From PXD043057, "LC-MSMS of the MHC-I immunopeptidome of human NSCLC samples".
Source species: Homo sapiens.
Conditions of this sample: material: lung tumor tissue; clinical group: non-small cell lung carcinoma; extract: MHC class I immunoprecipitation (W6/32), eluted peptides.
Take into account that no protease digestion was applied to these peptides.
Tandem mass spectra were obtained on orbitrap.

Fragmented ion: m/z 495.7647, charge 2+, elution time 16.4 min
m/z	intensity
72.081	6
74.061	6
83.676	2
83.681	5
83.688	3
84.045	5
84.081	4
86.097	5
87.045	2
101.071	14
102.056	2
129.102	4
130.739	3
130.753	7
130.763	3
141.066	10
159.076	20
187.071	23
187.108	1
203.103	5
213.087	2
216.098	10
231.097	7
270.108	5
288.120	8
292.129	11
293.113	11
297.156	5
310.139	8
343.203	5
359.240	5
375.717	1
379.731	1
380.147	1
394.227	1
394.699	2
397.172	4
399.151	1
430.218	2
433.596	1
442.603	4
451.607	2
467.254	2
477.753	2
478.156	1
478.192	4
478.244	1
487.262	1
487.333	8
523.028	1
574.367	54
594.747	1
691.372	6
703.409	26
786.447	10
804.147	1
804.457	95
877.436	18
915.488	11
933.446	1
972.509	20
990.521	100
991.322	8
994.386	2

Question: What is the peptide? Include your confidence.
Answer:
1) GETESKRAL [99%]

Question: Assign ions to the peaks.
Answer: 359.240 = y3; 487.333 = y4; 574.367 = y5; 703.409 = y6; 804.457 = y7; 467.254 = y8 2+; 187.071 = b2; 288.120 = b3; 394.699 = b7 2+; 430.218 = b8 2+; 343.203 = y6-H2O 2+; 786.447 = y7-H2O; 915.488 = y8-H2O; 270.108 = b3-H2O; 399.151 = b4-H2O; 159.076 = a2; 990.521 = parent; 203.103 = internal ET-CO; 213.087 = internal ET-H2O; 231.097 = internal ET; 74.061 = imm T; 84.045 = imm E-H2O; 84.081 = imm K-NH3; 86.097 = imm L/I; 102.056 = imm E

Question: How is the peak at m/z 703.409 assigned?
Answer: m/z 703.409 = y6; the last 6 residues (ESKRAL), charge 1+.

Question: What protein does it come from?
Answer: Supervillin (SVIL, O95425), residues 948 to 956.

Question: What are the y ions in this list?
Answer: y3, y4, y5, y6, y7 and y8.

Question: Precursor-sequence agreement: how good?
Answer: Calculation gives m/z 495.7644, hence an error of +0.7 ppm.